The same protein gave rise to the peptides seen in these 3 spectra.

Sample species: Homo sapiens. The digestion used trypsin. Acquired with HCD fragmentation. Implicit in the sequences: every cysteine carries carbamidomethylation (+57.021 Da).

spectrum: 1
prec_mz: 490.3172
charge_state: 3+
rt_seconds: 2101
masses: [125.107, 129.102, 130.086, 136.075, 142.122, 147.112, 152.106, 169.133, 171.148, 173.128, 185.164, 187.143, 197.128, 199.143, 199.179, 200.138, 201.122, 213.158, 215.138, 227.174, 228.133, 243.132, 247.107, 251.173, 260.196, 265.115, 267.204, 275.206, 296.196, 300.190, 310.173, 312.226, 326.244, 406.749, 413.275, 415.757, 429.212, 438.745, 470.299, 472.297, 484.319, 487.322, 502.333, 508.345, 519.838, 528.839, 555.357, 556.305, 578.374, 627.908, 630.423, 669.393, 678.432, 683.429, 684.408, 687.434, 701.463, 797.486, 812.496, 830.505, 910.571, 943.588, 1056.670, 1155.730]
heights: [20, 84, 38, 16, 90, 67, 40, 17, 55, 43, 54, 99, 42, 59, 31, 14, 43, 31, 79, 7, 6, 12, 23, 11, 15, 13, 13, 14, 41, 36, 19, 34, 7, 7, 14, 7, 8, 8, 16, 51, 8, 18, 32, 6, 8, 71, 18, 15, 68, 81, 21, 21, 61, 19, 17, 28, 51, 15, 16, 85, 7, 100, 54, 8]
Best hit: LTVVILEAKNLKK, 99%
Ions assigned: {"y1-H2O": 129.102, "y1-NH3": 130.086, "y1": 147.112, "internal VV-CO": 171.148, "internal TV-CO": 173.128, "internal VI-CO": 185.164, "a2": 187.143, "b2-H2O": 197.128, "internal VV": 199.143, "internal IL-CO": 199.179, "internal AK": 200.138, "internal TV": 201.122, "internal VI": 213.158, "b2": 215.138, "internal IL": 227.174, "internal NL": 228.133, "internal LE": 243.132, "y2": 275.206, "b3-H2O": 296.196, "internal TVV": 300.190, "internal VVI": 312.226, "internal VIL": 326.244, "y7-H2O++": 406.749, "b4": 413.275, "y7++": 415.757, "y8++": 472.297, "y4-H2O": 484.319, "y4": 502.333, "b5-H2O": 508.345, "y9-H2O++": 519.838, "y9++": 528.839, "y10++": 578.374, "y11++": 627.908, "y5": 630.423, "y12++": 678.432, "y6": 701.463, "y7-H2O": 812.496, "y7": 830.505, "y8": 943.588, "y9": 1056.670, "y10": 1155.730}

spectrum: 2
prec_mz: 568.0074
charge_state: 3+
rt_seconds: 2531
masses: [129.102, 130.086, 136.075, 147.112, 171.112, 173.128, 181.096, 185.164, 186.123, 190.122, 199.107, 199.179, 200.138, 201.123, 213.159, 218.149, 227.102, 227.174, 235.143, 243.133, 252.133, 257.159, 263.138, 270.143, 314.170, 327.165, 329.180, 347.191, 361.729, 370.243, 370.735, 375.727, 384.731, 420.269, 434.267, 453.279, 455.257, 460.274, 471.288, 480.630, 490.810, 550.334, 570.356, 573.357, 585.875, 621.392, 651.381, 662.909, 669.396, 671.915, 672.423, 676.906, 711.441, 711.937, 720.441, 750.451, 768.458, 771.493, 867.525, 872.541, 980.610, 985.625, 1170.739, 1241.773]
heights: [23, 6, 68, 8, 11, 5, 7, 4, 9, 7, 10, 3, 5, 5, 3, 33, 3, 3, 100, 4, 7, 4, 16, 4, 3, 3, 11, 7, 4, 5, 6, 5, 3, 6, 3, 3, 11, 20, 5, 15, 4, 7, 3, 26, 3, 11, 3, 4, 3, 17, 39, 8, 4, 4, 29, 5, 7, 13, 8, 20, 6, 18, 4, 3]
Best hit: YVPTAGKLTVVILEAK, 99%
Ions assigned: {"y1-H2O": 129.102, "y1-NH3": 130.086, "immonium Y": 136.075, "y1": 147.112, "internal PT-CO": 171.112, "internal PT-H2O": 181.096, "internal VI-CO": 185.164, "internal GK": 186.123, "internal PT": 199.107, "internal IL-CO": 199.179, "y2-H2O": 200.138, "y2-NH3": 201.123, "internal VI": 213.159, "y2": 218.149, "internal IL": 227.174, "a2": 235.143, "internal LE": 243.133, "internal PTA-H2O": 252.133, "internal AGK": 257.159, "b2": 263.138, "internal PTA": 270.143, "internal LEA": 314.170, "internal PTAG": 327.165, "y3-H2O": 329.180, "y3": 347.191, "internal AGKL": 370.243, "internal PTAGK": 455.257, "y4": 460.274, "y14+++": 480.630, "y5": 573.357, "y11++": 585.875, "y12++": 621.392, "y13-H2O++": 662.909, "y13++": 671.915, "y6": 672.423, "y14-H2O++": 711.441, "y14-H2O++ M+1": 711.937, "y14++": 720.441, "y7": 771.493, "y8": 872.541, "y9": 985.625, "y11": 1170.739, "y12": 1241.773}

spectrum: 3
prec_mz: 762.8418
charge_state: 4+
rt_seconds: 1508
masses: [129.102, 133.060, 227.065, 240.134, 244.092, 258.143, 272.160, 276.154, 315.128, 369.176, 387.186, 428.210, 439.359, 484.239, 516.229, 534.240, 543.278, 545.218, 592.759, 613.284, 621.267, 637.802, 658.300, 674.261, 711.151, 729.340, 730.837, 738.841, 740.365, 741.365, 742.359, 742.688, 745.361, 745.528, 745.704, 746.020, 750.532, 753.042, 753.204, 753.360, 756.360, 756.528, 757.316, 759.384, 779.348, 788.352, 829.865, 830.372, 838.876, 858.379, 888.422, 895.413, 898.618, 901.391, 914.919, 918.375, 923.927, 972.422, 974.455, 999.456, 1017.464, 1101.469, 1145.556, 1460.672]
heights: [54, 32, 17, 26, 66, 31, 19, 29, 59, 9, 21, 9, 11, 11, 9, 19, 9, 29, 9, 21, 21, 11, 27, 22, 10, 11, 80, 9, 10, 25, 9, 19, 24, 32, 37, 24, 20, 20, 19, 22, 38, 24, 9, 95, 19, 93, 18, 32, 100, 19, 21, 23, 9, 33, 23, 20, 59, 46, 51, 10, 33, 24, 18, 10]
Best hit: DQALKDDDAETGLTDGEEKEEPKEEEK, 99%
Ions assigned: {"y1-H2O": 129.102, "b2-NH3": 227.065, "b2": 244.092, "y2-H2O": 258.143, "internal TGL": 272.160, "y2": 276.154, "b3": 315.128, "y3-H2O": 387.186, "b4": 428.210, "internal KEEP": 484.239, "y4-H2O": 516.229, "y4": 534.240, "b11-H2O++": 592.759, "internal PKEEE": 613.284, "b12-H2O++": 621.267, "y10++": 637.802, "y12++": 730.837, "y6-H2O": 741.365, "y6-NH3": 742.359, "y6": 759.384, "y13-H2O++": 779.348, "y13++": 788.352, "y14-H2O++": 829.865, "y14-NH3++": 830.372, "y14++": 838.876, "y7": 888.422, "y15++": 895.413, "b8": 901.391, "y16-H2O++": 914.919, "y16++": 923.927, "b9": 972.422, "y17++": 974.455, "y8-H2O": 999.456, "y8": 1017.464, "b10": 1101.469, "y9": 1145.556, "y12": 1460.672}

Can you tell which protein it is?
Synaptotagmin-1 (SYT1, P21579).

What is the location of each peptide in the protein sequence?
DQALKDDDAETGLTDGEEKEEPKEEEK (116-142), YVPTAGKLTVVILEAK (283-298), LTVVILEAKNLKK (290-302).

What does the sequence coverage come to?
The coverage comes to 47 of 422 residues, or 11%.